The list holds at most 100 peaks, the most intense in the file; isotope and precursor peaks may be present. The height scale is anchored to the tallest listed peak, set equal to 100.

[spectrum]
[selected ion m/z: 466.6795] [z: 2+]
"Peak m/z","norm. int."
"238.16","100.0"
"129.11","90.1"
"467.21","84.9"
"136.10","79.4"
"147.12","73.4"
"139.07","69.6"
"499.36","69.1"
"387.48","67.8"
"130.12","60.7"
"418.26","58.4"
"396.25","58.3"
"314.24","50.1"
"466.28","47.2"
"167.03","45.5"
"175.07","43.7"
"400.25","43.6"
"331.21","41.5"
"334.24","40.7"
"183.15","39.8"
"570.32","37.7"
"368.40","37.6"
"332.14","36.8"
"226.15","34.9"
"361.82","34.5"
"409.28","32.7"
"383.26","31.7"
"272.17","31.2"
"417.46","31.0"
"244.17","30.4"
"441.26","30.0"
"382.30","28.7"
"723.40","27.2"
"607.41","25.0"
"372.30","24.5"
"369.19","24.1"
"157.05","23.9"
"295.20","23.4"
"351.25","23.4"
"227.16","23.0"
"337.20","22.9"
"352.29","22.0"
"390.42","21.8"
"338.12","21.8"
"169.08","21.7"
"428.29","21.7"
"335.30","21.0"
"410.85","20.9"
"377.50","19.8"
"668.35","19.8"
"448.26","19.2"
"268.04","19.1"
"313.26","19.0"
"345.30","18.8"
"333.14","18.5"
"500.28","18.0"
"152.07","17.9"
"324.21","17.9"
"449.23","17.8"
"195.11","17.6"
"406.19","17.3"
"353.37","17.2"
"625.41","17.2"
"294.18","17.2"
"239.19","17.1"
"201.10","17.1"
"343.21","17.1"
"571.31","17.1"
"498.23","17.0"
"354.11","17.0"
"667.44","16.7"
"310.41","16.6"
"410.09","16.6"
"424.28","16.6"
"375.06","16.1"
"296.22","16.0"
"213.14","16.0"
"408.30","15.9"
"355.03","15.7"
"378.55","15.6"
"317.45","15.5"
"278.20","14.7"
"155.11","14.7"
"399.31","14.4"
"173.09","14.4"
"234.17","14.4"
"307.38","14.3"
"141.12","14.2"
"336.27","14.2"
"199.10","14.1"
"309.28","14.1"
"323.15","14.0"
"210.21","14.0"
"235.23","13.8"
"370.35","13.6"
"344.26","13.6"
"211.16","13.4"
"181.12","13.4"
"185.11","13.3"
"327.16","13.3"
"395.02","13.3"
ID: S[Phospho]PAVS[Phospho]PSK
Posterior probability: 98%
Modifications: phosphorylation on S1 and phosphorylation on S5 | Share of listed intensity explained: 25% | Backbone bonds with an ion: 6 of 7 | Protein match: Beta-adducin (Add2, Q9QYB8) | Species: Mus musculus | Neutral mass: 931.344 Da | Order not shown by the fragments: A3-V4
Marked peaks: 129.11: y1-H2O; 147.12: y1; 167.03: b2-H3PO4; 234.17: y2; 238.16: b3-H3PO4; 331.21: y3; 337.20: b4-H3PO4; 383.26: y7 2+; 400.25: y4-H3PO4; 417.46: prec-H3PO4 2+; 498.23: y4; 499.36: y5-H3PO4; 500.28: y5-H3PO4 13C; 570.32: y6-H3PO4; 571.31: y6-H3PO4 13C; 667.44: y7-H3PO4; 668.35: y6

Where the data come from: Organism of origin: Mus musculus. Acquisition was done on Orbitrap Fusion Lumos. MS2 resolution: low (0.5 m/z tolerance).